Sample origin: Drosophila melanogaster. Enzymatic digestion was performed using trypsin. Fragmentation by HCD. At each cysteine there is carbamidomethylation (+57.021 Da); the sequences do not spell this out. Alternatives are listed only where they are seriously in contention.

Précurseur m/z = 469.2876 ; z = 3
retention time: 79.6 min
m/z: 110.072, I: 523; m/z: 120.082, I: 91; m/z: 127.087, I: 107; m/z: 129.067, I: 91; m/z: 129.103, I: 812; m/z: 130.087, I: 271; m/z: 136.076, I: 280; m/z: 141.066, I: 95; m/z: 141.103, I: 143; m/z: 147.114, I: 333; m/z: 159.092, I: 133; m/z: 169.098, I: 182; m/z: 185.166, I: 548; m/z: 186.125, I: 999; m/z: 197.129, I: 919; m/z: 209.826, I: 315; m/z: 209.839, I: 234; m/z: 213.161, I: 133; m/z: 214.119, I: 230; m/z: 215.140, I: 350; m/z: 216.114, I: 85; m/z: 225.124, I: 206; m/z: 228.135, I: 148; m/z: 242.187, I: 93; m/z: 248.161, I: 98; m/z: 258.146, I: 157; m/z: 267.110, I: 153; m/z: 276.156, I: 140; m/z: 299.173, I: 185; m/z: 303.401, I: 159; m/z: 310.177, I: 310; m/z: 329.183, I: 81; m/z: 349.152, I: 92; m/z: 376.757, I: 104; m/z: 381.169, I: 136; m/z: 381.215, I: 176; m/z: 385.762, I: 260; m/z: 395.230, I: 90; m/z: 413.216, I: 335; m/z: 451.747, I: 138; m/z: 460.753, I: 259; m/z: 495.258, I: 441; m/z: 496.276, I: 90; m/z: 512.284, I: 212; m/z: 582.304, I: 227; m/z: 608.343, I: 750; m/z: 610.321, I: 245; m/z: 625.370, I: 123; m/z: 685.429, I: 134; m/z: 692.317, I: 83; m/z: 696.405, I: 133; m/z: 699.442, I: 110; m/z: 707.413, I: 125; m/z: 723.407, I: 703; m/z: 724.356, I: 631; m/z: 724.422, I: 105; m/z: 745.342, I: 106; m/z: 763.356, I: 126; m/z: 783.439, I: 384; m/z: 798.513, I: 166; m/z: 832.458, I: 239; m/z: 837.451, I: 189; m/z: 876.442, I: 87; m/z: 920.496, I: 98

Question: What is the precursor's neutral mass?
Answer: With 1.00728 as the proton mass, (m/z − 1.00728) × 3 = 1404.841 Da.

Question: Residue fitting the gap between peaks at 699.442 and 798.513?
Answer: They sit 99.071 apart, and that matches valine (V) (residue mass 99.068).

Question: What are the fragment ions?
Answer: 147.114 y1 +K, 310.177 y2 +Y, 381.215 y3 +A, 495.258 y4 +N, 608.343 y5 +I, 707.413 y6 +V, 242.187 b2 +LK, 699.442 b6, 798.513 b7 +V, 129.103 y1-H2O, 130.087 y1-NH3, 136.076 imm(Y)

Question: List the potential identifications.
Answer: {"LKKLDTVINAYK": "99%"}
Likely also present: ELGWHSALVHEK, charge 3, m/z 469.25; its peaks: 276.156 y2, 413.216 y3, 512.284 y4, 625.370 y5, 696.405 y6, 783.439 y7, 920.496 y8